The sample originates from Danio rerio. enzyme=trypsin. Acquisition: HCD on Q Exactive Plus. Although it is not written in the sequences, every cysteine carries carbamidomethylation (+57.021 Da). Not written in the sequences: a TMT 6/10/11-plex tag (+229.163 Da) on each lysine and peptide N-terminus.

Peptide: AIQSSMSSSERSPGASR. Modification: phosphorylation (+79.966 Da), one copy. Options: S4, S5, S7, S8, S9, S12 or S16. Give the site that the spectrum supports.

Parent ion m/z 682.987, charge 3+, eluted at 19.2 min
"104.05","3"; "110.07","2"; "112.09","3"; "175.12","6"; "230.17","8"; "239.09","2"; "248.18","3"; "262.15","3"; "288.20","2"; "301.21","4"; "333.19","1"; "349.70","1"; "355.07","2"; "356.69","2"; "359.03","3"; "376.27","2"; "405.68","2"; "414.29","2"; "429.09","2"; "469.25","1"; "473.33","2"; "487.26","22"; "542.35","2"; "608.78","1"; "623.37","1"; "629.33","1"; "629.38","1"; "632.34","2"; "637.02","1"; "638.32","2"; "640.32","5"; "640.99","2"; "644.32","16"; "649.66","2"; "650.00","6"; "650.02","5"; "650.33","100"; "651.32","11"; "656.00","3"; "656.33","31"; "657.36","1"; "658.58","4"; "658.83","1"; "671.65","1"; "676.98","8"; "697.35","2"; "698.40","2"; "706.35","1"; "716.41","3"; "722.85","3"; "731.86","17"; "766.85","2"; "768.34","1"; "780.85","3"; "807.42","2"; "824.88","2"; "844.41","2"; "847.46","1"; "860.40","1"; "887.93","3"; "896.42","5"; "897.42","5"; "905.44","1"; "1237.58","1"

The observation of y7++ at 405.68, b11++ at 697.35 and b10 at 1237.58 is consistent with S12 and inconsistent with S9. Evidence: y7++ at 405.68, b11++ at 697.35 and b10 at 1237.58. Fits S12. Does not fit S8. Ion(s) y2 at 262.15, y5 at 487.26 and b12++ at 780.85: match for S12, no match for S16. Site = S12; peptide = AIQSSMSSSERS(ph)PGASR.

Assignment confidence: firm
What each peak is: p-H3PO4+++ = 650.33, y5 = 487.26, b12-H3PO4++ = 731.86, cleaved tag = 230.17, p-H2O+++ = 676.98, y1 = 175.12, b1 = 301.21, b5 = 716.41, b16-H3PO4++ = 887.93, y2 = 262.15, immonium M = 104.05, immonium R-NH3 = 112.09, b12++ = 780.85, y7-H3PO4++ = 356.69, b2 = 414.29, b11++ = 697.35, b3 = 542.35, y7++ = 405.68, b5-H2O = 698.40, y16-H3PO4++ = 824.88, b15-H3PO4++ = 844.41, b10 = 1237.58, b4 = 629.38, y3 = 333.19, y15-H3PO4++ = 768.34, y5-H2O = 469.25, b6 = 847.46